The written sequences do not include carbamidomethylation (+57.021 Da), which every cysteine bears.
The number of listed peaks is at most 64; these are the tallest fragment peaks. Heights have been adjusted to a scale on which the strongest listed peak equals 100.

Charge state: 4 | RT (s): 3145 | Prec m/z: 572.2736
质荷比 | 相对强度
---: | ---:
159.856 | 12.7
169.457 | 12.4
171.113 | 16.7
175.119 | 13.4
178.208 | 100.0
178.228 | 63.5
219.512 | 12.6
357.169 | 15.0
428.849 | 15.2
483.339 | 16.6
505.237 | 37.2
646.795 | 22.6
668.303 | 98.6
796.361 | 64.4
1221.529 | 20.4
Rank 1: VAGCSVHK(+114.04)GYAFVQYSNER
ID confidence: 0.90
Matched intensity: 44% | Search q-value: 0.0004 | Order not fixed by the main ion series: V1-A2, G3-V13, S16-E18
Identified fragments:
- b2, 171.113
- y1, 175.119
- y4, 505.237
- y5, 668.303
- y6, 796.361

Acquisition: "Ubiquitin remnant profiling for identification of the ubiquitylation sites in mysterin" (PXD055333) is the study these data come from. Biological source: Homo sapiens. Experimental condition: strain: HEK293T; material: cells; extract: K-ε-GG ubiquitin remnant peptide enrichment. The digesting enzyme was trypsin. Which instrument and fragmentation? Orbitrap Fusion Lumos and HCD.